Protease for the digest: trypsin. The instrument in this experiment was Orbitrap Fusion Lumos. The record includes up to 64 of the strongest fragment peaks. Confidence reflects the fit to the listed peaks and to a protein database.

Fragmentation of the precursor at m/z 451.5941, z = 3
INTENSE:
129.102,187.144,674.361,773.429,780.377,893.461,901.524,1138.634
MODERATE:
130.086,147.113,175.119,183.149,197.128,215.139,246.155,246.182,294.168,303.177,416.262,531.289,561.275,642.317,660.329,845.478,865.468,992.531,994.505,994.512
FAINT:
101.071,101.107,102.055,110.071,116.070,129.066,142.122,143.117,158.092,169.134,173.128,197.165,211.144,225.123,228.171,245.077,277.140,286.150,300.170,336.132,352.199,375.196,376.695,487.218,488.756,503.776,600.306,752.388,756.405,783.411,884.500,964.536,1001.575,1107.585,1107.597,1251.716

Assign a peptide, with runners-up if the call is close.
{"TIHRPPYEIVK": "99%"}

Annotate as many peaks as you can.
y1 at 147.113, y2 at 246.182, y7 at 845.478, y8 at 1001.575, y9 at 1138.634, y10 at 1251.716, b2 at 215.139, b3 at 352.199, b5++ at 303.177, b7 at 865.468, b8 at 994.512, b9 at 1107.597, y1-H2O at 129.102, y1-NH3 at 130.086, y2-H2O at 228.171, b2-H2O at 197.128, b8-H2O++ at 488.756, a2 at 187.144, internal PPYE at 487.218, internal PPYEI at 600.306, K immonium at 101.107, E immonium at 102.055, H immonium at 110.071

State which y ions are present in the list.
y1, y2, y7, y8, y9 and y10.

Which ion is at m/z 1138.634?
The identity of the m/z 1138.634 peak is y9: the last 9 residues (HRPPYEIVK), charge 1+.

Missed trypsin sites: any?
It has none.

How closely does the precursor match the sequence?
Theory gives m/z 451.5943; the error is then -0.6 ppm.